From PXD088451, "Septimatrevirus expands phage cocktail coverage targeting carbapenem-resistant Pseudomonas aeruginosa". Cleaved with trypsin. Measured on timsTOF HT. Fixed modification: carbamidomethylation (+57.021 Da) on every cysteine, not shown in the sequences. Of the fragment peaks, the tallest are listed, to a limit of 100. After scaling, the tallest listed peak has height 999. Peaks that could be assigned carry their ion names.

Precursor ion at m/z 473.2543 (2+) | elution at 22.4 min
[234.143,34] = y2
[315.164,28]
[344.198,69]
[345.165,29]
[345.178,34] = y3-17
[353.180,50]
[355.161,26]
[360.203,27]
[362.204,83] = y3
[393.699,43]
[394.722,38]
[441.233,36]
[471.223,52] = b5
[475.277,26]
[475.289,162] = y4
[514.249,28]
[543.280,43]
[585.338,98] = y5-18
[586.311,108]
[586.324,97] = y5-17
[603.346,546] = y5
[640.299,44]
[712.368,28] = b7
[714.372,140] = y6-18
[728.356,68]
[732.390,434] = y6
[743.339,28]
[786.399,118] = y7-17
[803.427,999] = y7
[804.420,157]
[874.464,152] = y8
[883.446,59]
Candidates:
1) AAAEQLQSK (high)
Explained intensity: 77%; Precursor neutral mass: 944.494 Da; Order taken from the database: S8-K9